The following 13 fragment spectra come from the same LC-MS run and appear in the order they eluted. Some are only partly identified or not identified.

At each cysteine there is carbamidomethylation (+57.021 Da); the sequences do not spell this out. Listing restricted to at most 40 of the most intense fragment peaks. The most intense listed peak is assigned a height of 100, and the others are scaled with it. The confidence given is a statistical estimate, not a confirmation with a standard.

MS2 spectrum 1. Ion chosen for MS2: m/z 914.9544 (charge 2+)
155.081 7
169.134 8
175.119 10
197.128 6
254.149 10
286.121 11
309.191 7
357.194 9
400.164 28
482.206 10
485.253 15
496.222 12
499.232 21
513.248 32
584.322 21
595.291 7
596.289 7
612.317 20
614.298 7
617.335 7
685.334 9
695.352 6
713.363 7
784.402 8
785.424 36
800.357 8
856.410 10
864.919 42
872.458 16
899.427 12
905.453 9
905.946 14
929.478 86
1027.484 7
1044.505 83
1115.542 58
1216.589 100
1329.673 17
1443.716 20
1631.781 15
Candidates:
1. VPGMNITADGSPAGNATVR selected as M+1 | 0.99
PTMs: none | Formula: C75H126N24O27S | Calculated mass: 1826.8945 Da | Intensity explained: 93% | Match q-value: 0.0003 | From protein: TonB-dependent outer membrane receptor (PBR_2400, D8DUK7) | Order not shown by the fragments: P12-A13, G14-V18
Peak annotations:
155.081 7 PG internal
169.134 8 a2
175.119 10 y1
197.128 6 b2
254.149 10 b3
286.121 11 PGM internal
309.191 7 unknown
357.194 9 unknown
400.164 28 PGMN internal
482.206 10 b5-NH3
485.253 15 unknown
496.222 12 unknown
499.232 21 b5
513.248 32 PGMNI internal
584.322 21 a6
595.291 7 b6-NH3
596.289 7 b6-NH3 M+1
612.317 20 b6
614.298 7 PGMNIT internal
617.335 7 y6
685.334 9 unknown
695.352 6 b7-H2O
713.363 7 b7
784.402 8 b8
785.424 36 y8
800.357 8 unknown
856.410 10 y18-NH3^2
864.919 42 y18^2
872.458 16 y9
899.427 12 b9
905.453 9 prec-H2O^2
905.946 14 prec-NH3^2
929.478 86 y10
1027.484 7 y11-NH3
1044.505 83 y11
1115.542 58 y12
1216.589 100 y13
1329.673 17 y14
1443.716 20 y15
1631.781 15 y17

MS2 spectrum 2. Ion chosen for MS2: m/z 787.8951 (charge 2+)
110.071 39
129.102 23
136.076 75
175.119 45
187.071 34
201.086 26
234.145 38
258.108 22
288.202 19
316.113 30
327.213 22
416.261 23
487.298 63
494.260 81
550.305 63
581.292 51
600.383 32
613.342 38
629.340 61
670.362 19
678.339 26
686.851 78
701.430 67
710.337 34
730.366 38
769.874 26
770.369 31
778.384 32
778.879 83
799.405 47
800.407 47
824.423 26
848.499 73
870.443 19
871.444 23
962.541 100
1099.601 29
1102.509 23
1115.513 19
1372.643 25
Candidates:
1. NSN(deam)GTHNFTIAQLR selected as M+1 | 0.90
PTMs: deamidation on N3 | Formula: C66H104N22O23 | Calculated mass: 1572.7645 Da | Intensity explained: 53% | From protein: Putative immunoreactive 43 kDa antigen PG32 (PBR_2501, D8DZE1) | Order not shown by the fragments: G4-T5
Peak annotations:
110.071 39 imm H
129.102 23 unknown
136.076 75 unknown
175.119 45 y1
187.071 34 unknown
201.086 26 unknown
234.145 38 unknown
258.108 22 unknown
288.202 19 y2
316.113 30 unknown
327.213 22 unknown
416.261 23 y3
487.298 63 y4
494.260 81 unknown
550.305 63 y9^2
581.292 51 unknown
600.383 32 y5
613.342 38 unknown
629.340 61 y11^2
670.362 19 unknown
678.339 26 y12-NH3^2
686.851 78 y12^2
701.430 67 y6
710.337 34 unknown
730.366 38 y13^2
769.874 26 unknown
770.369 31 unknown
778.384 32 prec-H2O^2
778.879 83 prec-NH3^2
799.405 47 unknown
800.407 47 unknown
824.423 26 unknown
848.499 73 y7
870.443 19 unknown
871.444 23 unknown
962.541 100 y8
1099.601 29 y9
1102.509 23 unknown
1115.513 19 unknown
1372.643 25 unknown

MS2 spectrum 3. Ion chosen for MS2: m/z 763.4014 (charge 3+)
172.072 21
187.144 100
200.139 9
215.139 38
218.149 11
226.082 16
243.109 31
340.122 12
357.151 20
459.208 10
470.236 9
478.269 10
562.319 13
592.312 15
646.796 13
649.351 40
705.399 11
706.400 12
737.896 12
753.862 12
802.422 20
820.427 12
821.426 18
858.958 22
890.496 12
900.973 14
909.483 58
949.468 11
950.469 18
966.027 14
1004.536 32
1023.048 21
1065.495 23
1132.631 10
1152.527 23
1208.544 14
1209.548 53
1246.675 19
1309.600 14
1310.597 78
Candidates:
1. NGANITLEDINKNQLSSGSLAK selected as M+1 | 0.99
PTMs: none | Formula: C95H163N29O36 | Calculated mass: 2286.1816 Da | Intensity explained: 62% | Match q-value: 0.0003 | From protein: Uncharacterized protein (PBR_1494, D8DTR0) | Order not shown by the fragments: N1-G2, D9-I10, Q14-L15, S17-L20, A21-K22
Peak annotations:
172.072 21 b2
187.144 100 IT-CO internal
200.139 9 y2-H2O
215.139 38 IT internal
218.149 11 y2
226.082 16 b3-NH3
243.109 31 b3
340.122 12 b4-NH3
357.151 20 b4
459.208 10 TLED internal
470.236 9 b5
478.269 10 unknown
562.319 13 y6
592.312 15 unknown
646.796 13 unknown
649.351 40 y7
705.399 11 unknown
706.400 12 unknown
737.896 12 y14^2
753.862 12 unknown
802.422 20 y15^2
820.427 12 unknown
821.426 18 unknown
858.958 22 y16^2
890.496 12 y9
900.973 14 y17-NH3^2
909.483 58 y17^2
949.468 11 unknown
950.469 18 unknown
966.027 14 y18^2
1004.536 32 y10
1023.048 21 y19^2
1065.495 23 unknown
1132.631 10 y11
1152.527 23 unknown
1208.544 14 unknown
1209.548 53 unknown
1246.675 19 y12
1309.600 14 unknown
1310.597 78 unknown

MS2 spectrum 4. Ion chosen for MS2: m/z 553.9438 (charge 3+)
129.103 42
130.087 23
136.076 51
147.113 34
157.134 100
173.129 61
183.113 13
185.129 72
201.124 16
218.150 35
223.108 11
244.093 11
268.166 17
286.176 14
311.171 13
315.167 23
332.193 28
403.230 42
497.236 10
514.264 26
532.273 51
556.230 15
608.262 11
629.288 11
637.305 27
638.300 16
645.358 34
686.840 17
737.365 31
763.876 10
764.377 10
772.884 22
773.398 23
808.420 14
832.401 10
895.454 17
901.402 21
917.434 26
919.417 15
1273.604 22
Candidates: no confident match

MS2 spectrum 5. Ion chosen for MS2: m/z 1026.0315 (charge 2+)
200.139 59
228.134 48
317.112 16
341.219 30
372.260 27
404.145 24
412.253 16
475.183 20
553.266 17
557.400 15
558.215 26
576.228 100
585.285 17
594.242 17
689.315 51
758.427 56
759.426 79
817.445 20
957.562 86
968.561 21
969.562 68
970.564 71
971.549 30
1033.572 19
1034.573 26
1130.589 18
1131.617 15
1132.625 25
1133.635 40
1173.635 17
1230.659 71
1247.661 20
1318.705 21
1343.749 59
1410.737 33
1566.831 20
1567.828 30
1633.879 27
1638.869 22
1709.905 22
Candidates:
1. GMLDPAFAN(deam)VAFNLTDPKK selected as M+1 | 0.55
2. something unlisted | 0.45
Peak annotations:
200.139 59 unknown
228.134 48 unknown
317.112 16 unknown
341.219 30 unknown
372.260 27 y3
404.145 24 unknown
412.253 16 unknown
475.183 20 unknown
553.266 17 unknown
557.400 15 unknown
558.215 26 unknown
576.228 100 unknown
585.285 17 unknown
594.242 17 unknown
689.315 51 unknown
758.427 56 unknown
759.426 79 unknown
817.445 20 y15^2
957.562 86 unknown
968.561 21 unknown
969.562 68 unknown
970.564 71 unknown
971.549 30 unknown
1033.572 19 y9
1034.573 26 y9 M+1
1130.589 18 unknown
1131.617 15 unknown
1132.625 25 y10
1133.635 40 y10 M+1
1173.635 17 unknown
1230.659 71 y11-NH3
1247.661 20 y11
1318.705 21 y12
1343.749 59 unknown
1410.737 33 unknown
1566.831 20 unknown
1567.828 30 unknown
1633.879 27 y15
1638.869 22 unknown
1709.905 22 unknown

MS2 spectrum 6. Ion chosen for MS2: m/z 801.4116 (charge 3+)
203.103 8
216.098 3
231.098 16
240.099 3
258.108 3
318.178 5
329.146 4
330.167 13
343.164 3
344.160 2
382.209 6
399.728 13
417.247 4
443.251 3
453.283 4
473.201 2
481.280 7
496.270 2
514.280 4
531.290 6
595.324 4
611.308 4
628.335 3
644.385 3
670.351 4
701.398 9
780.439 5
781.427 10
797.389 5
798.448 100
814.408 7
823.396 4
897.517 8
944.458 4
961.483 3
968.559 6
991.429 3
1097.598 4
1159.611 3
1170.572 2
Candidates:
1. TEVLANWFSQQEAVPGLNVNGK selected as M+1 | 0.98
PTMs: none | Formula: C107H165N29O34 | Calculated mass: 2400.2074 Da | Intensity explained: 86% | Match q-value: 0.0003 | From protein: Endopeptidase PepO (pepO, D8DUH8) | Order not shown by the fragments: T1-E2, A5-N6, S9-Q11, G16-L17, N20-K22
Peak annotations:
203.103 8 a2
216.098 3 SQ internal
231.098 16 b2
240.099 3 QE-H2O internal
258.108 3 QE internal
318.178 5 y3
329.146 4 QEA internal
330.167 13 b3
343.164 3 unknown
344.160 2 SQQ internal
382.209 6 PGLN internal
399.728 13 y8^2
417.247 4 y4
443.251 3 b4
453.283 4 unknown
473.201 2 SQQE internal
481.280 7 PGLNV internal
496.270 2 unknown
514.280 4 unknown
531.290 6 y5
595.324 4 PGLNVN internal
611.308 4 b6-NH3
628.335 3 b6
644.385 3 unknown
670.351 4 unknown
701.398 9 y7
780.439 5 unknown
781.427 10 y8-NH3
797.389 5 b7-NH3
798.448 100 y8
814.408 7 b7
823.396 4 unknown
897.517 8 y9
944.458 4 unknown
961.483 3 b8
968.559 6 y10
991.429 3 unknown
1097.598 4 y11
1159.611 3 unknown
1170.572 2 unknown

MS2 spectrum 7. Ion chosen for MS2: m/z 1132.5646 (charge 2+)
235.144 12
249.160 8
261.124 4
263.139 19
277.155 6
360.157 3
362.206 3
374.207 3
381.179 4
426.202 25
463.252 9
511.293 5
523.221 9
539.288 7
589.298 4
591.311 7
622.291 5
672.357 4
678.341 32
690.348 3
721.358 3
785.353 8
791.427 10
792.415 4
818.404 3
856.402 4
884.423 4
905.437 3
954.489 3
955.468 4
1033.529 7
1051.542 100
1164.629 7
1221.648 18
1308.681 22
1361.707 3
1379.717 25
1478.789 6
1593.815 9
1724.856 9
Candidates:
1. YVYIMDVASGIPYISQTQSK selected as M+1 | 0.99
PTMs: none | Formula: C103H159N23O32S | Calculated mass: 2262.1242 Da | Intensity explained: 93% | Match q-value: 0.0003 | From protein: Cationic outer membrane protein OmpH (ompH_1, D8DT44) | Order not shown by the fragments: Y1-V2, Q18-K20
Peak annotations:
235.144 12 a2
249.160 8 YI-CO internal
261.124 4 PY internal
263.139 19 b2
277.155 6 YI internal
360.157 3 IMD internal
362.206 3 y3
374.207 3 IPY internal
381.179 4 unknown
426.202 25 b3
463.252 9 y4
511.293 5 a4
523.221 9 YIMD internal
539.288 7 b4
589.298 4 PYISQ internal
591.311 7 y5
622.291 5 unknown
672.357 4 unknown
678.341 32 y6
690.348 3 PYISQT internal
721.358 3 unknown
785.353 8 b6
791.427 10 y7
792.415 4 unknown
818.404 3 unknown
856.402 4 unknown
884.423 4 b7
905.437 3 unknown
954.489 3 y8
955.468 4 b8
1033.529 7 y9-H2O
1051.542 100 y9
1164.629 7 y10
1221.648 18 y11
1308.681 22 y12
1361.707 3 y13-H2O
1379.717 25 y13
1478.789 6 y14
1593.815 9 y15
1724.856 9 y16

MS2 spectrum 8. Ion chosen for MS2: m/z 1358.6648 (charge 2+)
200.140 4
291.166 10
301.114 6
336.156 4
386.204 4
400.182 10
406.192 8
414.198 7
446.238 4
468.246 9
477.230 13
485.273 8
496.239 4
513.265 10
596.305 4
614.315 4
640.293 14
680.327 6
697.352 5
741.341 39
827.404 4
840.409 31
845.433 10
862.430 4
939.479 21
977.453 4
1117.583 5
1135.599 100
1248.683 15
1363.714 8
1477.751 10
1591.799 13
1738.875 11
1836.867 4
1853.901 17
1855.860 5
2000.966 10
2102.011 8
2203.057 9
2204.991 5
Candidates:
1. VADNITTFDFNNDIPVVVTYADGSK selected as M+1 | 0.99
PTMs: none | Formula: C121H183N29O42 | Calculated mass: 2714.3075 Da | Intensity explained: 89% | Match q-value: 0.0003 | From protein: Putative lipoprotein (PBR_1957, D8DWC7) | Order not shown by the fragments: V1-N4, P15-V16, G23-K25
Peak annotations:
200.140 4 unknown
291.166 10 y3
301.114 6 ADN internal
336.156 4 TYA internal
386.204 4 unknown
400.182 10 b4
406.192 8 y4
414.198 7 ADNI internal
446.238 4 unknown
468.246 9 unknown
477.230 13 y5
485.273 8 a5
496.239 4 b5-NH3
513.265 10 b5
596.305 4 b6-H2O
614.315 4 b6
640.293 14 y6
680.327 6 unknown
697.352 5 b7-H2O
741.341 39 y7
827.404 4 unknown
840.409 31 y8
845.433 10 unknown
862.430 4 b8
939.479 21 y9
977.453 4 b9
1117.583 5 y11-H2O
1135.599 100 y11
1248.683 15 y12
1363.714 8 y13
1477.751 10 y14
1591.799 13 y15
1738.875 11 y16
1836.867 4 y17-NH3
1853.901 17 y17
1855.860 5 unknown
2000.966 10 y18
2102.011 8 y19
2203.057 9 y20
2204.991 5 unknown

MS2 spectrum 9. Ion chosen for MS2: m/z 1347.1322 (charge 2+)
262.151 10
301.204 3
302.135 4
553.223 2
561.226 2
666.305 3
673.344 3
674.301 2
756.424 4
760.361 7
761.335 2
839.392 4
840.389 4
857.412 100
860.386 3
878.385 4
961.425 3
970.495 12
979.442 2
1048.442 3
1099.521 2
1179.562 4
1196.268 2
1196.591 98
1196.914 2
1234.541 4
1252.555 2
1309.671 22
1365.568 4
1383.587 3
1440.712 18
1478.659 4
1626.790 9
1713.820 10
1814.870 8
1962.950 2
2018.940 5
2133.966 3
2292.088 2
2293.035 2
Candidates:
1. TAEVSADGFTSWMLPELPPNATDSR selected as M+1 | 0.99
PTMs: none | Formula: C117H178N30O41S | Calculated mass: 2691.2486 Da | Intensity explained: 93% | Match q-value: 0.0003 | From protein: Uncharacterized protein (PBR_1468, D8DTI4) | Order not shown by the fragments: T1-E3, S5-A6, G8-F9, P19-D23, S24-R25
Peak annotations:
262.151 10 y2
301.204 3 unknown
302.135 4 b3
553.223 2 unknown
561.226 2 unknown
666.305 3 unknown
673.344 3 unknown
674.301 2 b7
756.424 4 unknown
760.361 7 y7
761.335 2 unknown
839.392 4 y8-H2O
840.389 4 y8-NH3
857.412 100 y8
860.386 3 b9-H2O
878.385 4 b9
961.425 3 b10-H2O
970.495 12 y9
979.442 2 b10
1048.442 3 b11-H2O
1099.521 2 y10
1179.562 4 y11-NH3
1196.268 2 unknown
1196.591 98 y11
1196.914 2 unknown
1234.541 4 b12-H2O
1252.555 2 b12
1309.671 22 y12
1365.568 4 b13-H2O
1383.587 3 b13
1440.712 18 y13
1478.659 4 b14-H2O
1626.790 9 y14
1713.820 10 y15
1814.870 8 y16
1962.950 2 unknown
2018.940 5 y18
2133.966 3 y19
2292.088 2 y21
2293.035 2 unknown

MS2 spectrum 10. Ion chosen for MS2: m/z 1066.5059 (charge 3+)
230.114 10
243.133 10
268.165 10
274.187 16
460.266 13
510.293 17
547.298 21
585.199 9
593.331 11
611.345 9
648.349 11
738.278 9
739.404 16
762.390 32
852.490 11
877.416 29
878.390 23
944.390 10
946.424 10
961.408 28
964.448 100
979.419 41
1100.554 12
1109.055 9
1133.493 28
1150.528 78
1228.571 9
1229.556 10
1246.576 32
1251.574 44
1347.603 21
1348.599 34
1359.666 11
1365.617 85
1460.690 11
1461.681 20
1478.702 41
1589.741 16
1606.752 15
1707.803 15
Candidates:
1. LQGGPM(ox)DYTPGILETQLNTWSDNTSWVR selected as M+2 | 0.95
PTMs: oxidation on M6 | Formula: C140H211N37O47S | Calculated mass: 3194.4979 Da | Intensity explained: 87% | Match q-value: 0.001 | From protein: Alpha-glucosidase (susB, D8DXY7) | Order not shown by the fragments: L1-T9, P10-G11, V27-R28
Peak annotations:
230.114 10 TQ internal
243.133 10 LE internal
268.165 10 PGI internal
274.187 16 y2
460.266 13 y3
510.293 17 PGILE internal
547.298 21 y4
585.199 9 unknown
593.331 11 unknown
611.345 9 unknown
648.349 11 y5
738.278 9 unknown
739.404 16 unknown
762.390 32 y6
852.490 11 unknown
877.416 29 y7
878.390 23 unknown
944.390 10 unknown
946.424 10 unknown
961.408 28 b9-H2O
964.448 100 y8
979.419 41 b9
1100.554 12 unknown
1109.055 9 y19^2
1133.493 28 b11
1150.528 78 y9
1228.571 9 b12-H2O
1229.556 10 b12-NH3
1246.576 32 b12
1251.574 44 y10
1347.603 21 y11-H2O
1348.599 34 y11-NH3
1359.666 11 b13
1365.617 85 y11
1460.690 11 y12-H2O
1461.681 20 y12-NH3
1478.702 41 y12
1589.741 16 b15
1606.752 15 y13
1707.803 15 y14

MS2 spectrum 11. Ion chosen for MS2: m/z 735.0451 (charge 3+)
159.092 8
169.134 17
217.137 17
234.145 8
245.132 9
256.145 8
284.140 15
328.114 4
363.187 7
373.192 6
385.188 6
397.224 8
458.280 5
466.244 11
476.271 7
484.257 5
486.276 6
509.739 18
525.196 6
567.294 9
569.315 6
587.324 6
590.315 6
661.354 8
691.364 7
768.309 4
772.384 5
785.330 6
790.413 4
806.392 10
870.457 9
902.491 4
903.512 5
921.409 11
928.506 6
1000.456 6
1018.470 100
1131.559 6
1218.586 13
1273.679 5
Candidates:
1. LMAGITPWLSLPDDNTLESK selected as M+2 | 0.99
PTMs: none | Formula: C98H157N23O32S | Calculated mass: 2200.1086 Da | Intensity explained: 76% | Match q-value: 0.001 | From protein: DUF2264 domain-containing protein (PBR_1257, D8DTK6) | Order not shown by the fragments: L1-M2, A3-G4, P7-W8, N15-T16, S19-K20
Peak annotations:
159.092 8 imm W
169.134 17 unknown
217.137 17 a2
234.145 8 y2
245.132 9 b2
256.145 8 PW-CO internal
284.140 15 PW internal
328.114 4 PDD internal
363.187 7 y3
373.192 6 b4
385.188 6 TPW internal
397.224 8 PWL internal
458.280 5 a5
466.244 11 unknown
476.271 7 y4
484.257 5 PWLS internal
486.276 6 b5
509.739 18 y9^2
525.196 6 unknown
567.294 9 unknown
569.315 6 b6-H2O
587.324 6 b6
590.315 6 unknown
661.354 8 unknown
691.364 7 y6
768.309 4 unknown
772.384 5 unknown
785.330 6 unknown
790.413 4 unknown
806.392 10 y7
870.457 9 b8
902.491 4 unknown
903.512 5 unknown
921.409 11 y8
928.506 6 unknown
1000.456 6 y9-H2O
1018.470 100 y9
1131.559 6 y10
1218.586 13 y11
1273.679 5 unknown

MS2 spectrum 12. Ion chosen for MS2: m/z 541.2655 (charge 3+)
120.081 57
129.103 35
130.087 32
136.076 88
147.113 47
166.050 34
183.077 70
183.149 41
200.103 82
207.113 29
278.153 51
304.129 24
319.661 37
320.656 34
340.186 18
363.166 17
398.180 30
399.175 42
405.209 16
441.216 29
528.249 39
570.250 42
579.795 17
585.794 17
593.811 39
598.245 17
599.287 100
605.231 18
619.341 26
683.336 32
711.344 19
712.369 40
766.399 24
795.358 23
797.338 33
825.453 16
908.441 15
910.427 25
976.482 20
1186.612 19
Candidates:
1. AQYAPIELIASYMK + an aluminium ion in place of three protons (+23.958 Da) (site open) | 0.90
From protein: Putative immunoreactive 43 kDa antigen PG32 (PBR_2501, D8DZE1)
Peak annotations:
120.081 57 unknown
129.103 35 y1-H2O
130.087 32 y1-NH3
136.076 88 imm Y
147.113 47 y1
166.050 34 unknown
183.077 70 b2-NH3
183.149 41 unknown
200.103 82 b2
207.113 29 unknown
278.153 51 y2
304.129 24 unknown
319.661 37 unknown
320.656 34 unknown
340.186 18 unknown
363.166 17 b3
398.180 30 unknown
399.175 42 unknown
405.209 16 unknown
441.216 29 y3
528.249 39 y4
570.250 42 unknown
579.795 17 unknown
585.794 17 y10-H2O^2
593.811 39 unknown
598.245 17 unknown
599.287 100 y5
605.231 18 unknown
619.341 26 unknown
683.336 32 unknown
711.344 19 unknown
712.369 40 y6
766.399 24 unknown
795.358 23 unknown
797.338 33 b7
825.453 16 y7
908.441 15 unknown
910.427 25 b8
976.482 20 unknown
1186.612 19 unknown

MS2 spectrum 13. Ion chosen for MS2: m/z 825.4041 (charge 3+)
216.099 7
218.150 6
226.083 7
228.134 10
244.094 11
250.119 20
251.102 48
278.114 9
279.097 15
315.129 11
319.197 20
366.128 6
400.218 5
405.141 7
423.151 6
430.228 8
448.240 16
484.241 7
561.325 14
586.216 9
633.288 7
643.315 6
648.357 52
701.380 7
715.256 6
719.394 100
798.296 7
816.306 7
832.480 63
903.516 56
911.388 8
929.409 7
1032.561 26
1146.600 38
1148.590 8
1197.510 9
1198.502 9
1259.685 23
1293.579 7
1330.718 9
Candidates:
1. N(deam)YSGYETLNTALNEAIASLETAK | 0.98
PTMs: deamidation on N1 | Formula: C107H168N26O41 | Calculated mass: 2473.1860 Da | Intensity explained: 90% | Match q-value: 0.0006 | From protein: Putative lipoprotein (PBR_0668, D8DZR1) | Order not shown by the fragments: N1-Y2, L8-T10, A22-K23
Peak annotations:
216.099 7 NT internal
218.150 6 y2
226.083 7 NE-H2O internal
228.134 10 LN internal
244.094 11 NE internal
250.119 20 unknown
251.102 48 a2
278.114 9 unknown
279.097 15 b2
315.129 11 NEA internal
319.197 20 y3
366.128 6 b3
400.218 5 LNTA internal
405.141 7 b4-H2O
423.151 6 b4
430.228 8 y4-H2O
448.240 16 y4
484.241 7 unknown
561.325 14 y5
586.216 9 b5
633.288 7 unknown
643.315 6 unknown
648.357 52 y6
701.380 7 y7-H2O
715.256 6 b6
719.394 100 y7
798.296 7 b7-H2O
816.306 7 b7
832.480 63 y8
903.516 56 y9
911.388 8 b8-H2O
929.409 7 unknown
1032.561 26 y10
1146.600 38 y11
1148.590 8 unknown
1197.510 9 b11-H2O
1198.502 9 b11-NH3
1259.685 23 y12
1293.579 7 unknown
1330.718 9 y13

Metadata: The sample was prepared from Segatella baroniae B14. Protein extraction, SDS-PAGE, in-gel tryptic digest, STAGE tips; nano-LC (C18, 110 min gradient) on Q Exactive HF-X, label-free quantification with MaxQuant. Sample conditions: strain: B14; material: cells; medium: M2-B. Proteins were cut into peptides with trypsin. Method used for fragmentation: HCD.